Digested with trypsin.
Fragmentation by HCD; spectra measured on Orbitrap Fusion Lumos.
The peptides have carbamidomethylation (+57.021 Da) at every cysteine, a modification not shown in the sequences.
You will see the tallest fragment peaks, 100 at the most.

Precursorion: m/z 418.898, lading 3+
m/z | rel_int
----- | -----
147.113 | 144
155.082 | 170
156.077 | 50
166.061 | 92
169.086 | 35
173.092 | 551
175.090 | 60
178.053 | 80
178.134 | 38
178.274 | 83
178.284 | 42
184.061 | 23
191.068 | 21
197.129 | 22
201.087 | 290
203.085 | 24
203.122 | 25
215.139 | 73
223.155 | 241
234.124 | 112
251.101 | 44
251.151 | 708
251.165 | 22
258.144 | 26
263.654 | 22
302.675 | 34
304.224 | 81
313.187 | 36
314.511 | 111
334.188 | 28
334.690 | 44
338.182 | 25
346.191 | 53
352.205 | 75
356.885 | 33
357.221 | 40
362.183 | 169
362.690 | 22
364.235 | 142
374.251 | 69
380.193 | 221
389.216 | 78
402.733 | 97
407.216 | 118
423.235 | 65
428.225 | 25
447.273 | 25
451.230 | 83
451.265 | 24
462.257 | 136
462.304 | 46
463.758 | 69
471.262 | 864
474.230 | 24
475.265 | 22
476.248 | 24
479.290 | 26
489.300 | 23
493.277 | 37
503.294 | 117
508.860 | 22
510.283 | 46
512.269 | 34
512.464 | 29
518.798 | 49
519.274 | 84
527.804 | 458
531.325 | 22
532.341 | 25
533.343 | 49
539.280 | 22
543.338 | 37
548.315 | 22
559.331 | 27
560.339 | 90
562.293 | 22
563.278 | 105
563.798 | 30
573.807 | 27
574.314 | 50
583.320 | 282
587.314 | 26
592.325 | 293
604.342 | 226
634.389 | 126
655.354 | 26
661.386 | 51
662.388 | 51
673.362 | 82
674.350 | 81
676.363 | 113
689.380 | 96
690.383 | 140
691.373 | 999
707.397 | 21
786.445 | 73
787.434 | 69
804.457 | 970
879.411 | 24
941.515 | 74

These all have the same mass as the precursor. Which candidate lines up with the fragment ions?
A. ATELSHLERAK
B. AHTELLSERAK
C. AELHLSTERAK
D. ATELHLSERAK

Option: C; peptide: AELHLSTERAK. Matched ions (b and y): 6 for A, 6 for B, 16 for C and 7 for D.

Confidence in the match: 99%
Matched peaks: y1 at 147.113; a2 at 173.092; b2 at 201.087; int(LH-CO) at 223.155; int(LH) at 251.151; y5²⁺ at 302.675; y8³⁺ at 314.511; int(HLS) at 338.182; y6²⁺ at 346.191; y9³⁺ at 352.205; y3-NH3 at 357.221; int(ELH-H2O) at 362.183; int(LHL) at 364.235; y3 at 374.251; int(ELH) at 380.193; y7²⁺ at 402.733; a4 at 423.235; b4 at 451.230; int(LHLS) at 451.265; y8-H2O²⁺ at 462.257; y8²⁺ at 471.262; int(STER) at 474.230; int(ELHL) at 493.277; y4 at 503.294; y9-H2O²⁺ at 518.798; b9²⁺ at 519.274; y9²⁺ at 527.804; y10-H2O²⁺ at 583.320; y5-NH3 at 587.314; y10²⁺ at 592.325; y5 at 604.342; y6-H2O at 673.362; y6-NH3 at 674.350; y6 at 691.373; y7-H2O at 786.445; y7-NH3 at 787.434; y7 at 804.457; y8 at 941.515